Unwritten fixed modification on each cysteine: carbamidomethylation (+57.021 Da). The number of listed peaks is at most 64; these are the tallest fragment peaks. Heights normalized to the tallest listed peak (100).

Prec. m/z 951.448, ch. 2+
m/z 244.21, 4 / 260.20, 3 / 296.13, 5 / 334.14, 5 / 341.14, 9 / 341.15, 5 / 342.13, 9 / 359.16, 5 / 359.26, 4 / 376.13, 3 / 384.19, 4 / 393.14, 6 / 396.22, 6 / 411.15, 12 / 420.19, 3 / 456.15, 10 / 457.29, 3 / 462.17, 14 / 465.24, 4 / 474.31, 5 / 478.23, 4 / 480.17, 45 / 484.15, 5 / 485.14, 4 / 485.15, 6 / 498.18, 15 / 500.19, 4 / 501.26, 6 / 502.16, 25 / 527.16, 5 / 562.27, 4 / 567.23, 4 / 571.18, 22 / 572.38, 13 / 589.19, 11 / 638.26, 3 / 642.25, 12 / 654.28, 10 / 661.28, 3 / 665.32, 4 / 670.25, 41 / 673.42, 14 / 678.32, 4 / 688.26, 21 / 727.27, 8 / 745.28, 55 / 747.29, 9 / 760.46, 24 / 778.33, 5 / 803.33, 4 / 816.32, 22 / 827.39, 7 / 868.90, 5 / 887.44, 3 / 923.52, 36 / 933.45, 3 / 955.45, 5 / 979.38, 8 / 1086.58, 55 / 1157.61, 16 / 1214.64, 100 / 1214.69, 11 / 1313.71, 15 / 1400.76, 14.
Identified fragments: y2 +IK 260.20 | y3 +V 359.26 | y5 +VN 572.38 | y6 +T 673.42 | y7 +S 760.46 | y8 +Y 923.52 | y9 +Y 1086.58 | y10 +A 1157.61 | y11 +G 1214.64 | y12 +V 1313.71 | y13 +S 1400.76 | b3 +(pyro)-QET 342.13 | b4 +C 502.16 | b5 +S 589.19 | b6 +V 688.26 | b7 +G 745.28 | b8 +A 816.32 | b9 +Y 979.38 | b4-H2O 484.15 | b5-H2O 571.18 | b6-H2O 670.25 | b7-H2O 727.27
Matches:
1) (pyro)-QETCSVGAYYSTVNVIK, probability 0.99
Mods: cyclisation to pyroglutamate on the N-terminus
Formula: C83H128N20O29S
Theoretical neutral mass: 1900.8877 Da
Matched intensity: 64%
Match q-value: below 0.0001
Residues the ladder does not order: Q1-T3, V13-N14, I16-K17

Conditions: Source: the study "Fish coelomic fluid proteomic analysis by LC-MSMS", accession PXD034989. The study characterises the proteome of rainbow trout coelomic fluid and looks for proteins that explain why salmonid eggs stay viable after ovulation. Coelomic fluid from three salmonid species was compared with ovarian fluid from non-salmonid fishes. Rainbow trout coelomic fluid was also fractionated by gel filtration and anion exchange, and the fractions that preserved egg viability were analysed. Proteolysis was carried out with trypsin. The measurements were made on timsTOF Pro.